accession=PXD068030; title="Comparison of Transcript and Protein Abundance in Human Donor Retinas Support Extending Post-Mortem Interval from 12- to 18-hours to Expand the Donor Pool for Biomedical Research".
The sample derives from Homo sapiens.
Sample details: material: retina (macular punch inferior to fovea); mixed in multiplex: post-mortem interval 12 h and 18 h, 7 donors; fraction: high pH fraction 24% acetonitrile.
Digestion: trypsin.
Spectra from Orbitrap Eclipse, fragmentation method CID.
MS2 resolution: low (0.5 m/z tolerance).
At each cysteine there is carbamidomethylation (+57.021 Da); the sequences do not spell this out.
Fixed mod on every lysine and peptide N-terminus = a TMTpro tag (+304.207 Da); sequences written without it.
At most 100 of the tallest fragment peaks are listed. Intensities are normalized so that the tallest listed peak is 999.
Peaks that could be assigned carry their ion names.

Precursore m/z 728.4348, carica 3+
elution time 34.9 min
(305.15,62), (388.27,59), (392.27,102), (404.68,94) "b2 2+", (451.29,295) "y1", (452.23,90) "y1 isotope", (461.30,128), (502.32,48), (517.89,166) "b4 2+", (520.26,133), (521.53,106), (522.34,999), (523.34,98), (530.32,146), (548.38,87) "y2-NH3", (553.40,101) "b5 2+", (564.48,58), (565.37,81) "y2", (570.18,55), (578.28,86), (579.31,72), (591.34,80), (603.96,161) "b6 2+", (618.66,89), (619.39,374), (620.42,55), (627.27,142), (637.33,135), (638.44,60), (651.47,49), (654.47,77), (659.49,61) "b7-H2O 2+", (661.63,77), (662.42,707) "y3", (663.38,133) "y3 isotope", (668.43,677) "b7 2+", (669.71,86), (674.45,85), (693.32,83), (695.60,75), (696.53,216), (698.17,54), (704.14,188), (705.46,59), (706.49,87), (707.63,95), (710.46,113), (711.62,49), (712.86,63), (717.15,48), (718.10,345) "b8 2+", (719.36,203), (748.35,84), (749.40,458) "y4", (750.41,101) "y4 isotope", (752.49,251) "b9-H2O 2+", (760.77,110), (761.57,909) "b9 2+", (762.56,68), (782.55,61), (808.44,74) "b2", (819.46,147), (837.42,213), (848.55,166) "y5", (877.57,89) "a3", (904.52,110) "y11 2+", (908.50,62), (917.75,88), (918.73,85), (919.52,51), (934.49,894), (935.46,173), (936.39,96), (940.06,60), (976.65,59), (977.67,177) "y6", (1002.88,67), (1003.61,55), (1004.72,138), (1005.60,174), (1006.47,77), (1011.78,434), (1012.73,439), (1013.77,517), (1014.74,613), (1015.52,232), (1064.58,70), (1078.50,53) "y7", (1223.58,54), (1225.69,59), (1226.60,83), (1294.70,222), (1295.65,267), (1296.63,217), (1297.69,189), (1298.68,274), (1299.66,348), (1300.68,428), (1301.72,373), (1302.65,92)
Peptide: AKPEATEVSPNK, 99%
Modifications: only the fixed ones
Molecular formula: C78[13C]21H166N18[15N]6O29
Precursor error: +2.1 ppm
Bond coverage: 10 of 11
From protein: Basal cell adhesion molecule (BCAM, P50895)
Protein positions: 145-156
Organism: Homo sapiens
Observed mass: 2182.283 Da
Peptide ends: one end was not made by the enzyme
Order not fixed by the main ion series: P3-E4